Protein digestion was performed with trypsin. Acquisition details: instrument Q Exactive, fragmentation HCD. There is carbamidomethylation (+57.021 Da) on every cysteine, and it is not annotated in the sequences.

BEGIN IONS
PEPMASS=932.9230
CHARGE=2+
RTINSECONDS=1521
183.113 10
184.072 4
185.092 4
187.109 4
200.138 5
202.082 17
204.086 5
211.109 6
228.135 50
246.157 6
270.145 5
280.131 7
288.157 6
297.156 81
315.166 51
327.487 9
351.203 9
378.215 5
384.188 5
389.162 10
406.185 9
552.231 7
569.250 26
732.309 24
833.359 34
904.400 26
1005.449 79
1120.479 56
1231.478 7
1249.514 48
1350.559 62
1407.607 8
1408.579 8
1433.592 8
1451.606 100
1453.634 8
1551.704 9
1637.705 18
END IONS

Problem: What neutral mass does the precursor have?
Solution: 1863.831 Da, where the mass equals 2 times (m/z − 1.00728).

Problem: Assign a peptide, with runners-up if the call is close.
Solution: LNSVTTEDTATYYCAR (confident, 99%)

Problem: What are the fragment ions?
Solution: 246.157 (y2); 406.185 (y3); 569.250 (y4); 732.309 (y5); 833.359 (y6); 904.400 (y7); 1005.449 (y8); 1120.479 (y9); 1249.514 (y10); 1350.559 (y11); 1451.606 (y12); 1637.705 (y14); 228.135 (b2); 315.166 (b3); 389.162 (y3-NH3); 552.231 (y4-NH3); 1433.592 (y12-H2O); 211.109 (b2-NH3); 297.156 (b3-H2O); 200.138 (a2); 184.072 (int NS-H2O); 187.109 (int SV); 202.082 (int NS); 270.145 (int SVT-H2O); 288.157 (int SVT)

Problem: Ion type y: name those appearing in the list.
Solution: y2, y3, y4, y5, y6, y7, y8, y9, y10, y11, y12 and y14.

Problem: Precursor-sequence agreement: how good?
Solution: The error is +0.3 ppm relative to the theoretical m/z of 932.9227.

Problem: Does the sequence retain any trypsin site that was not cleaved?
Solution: Missed sites: 0.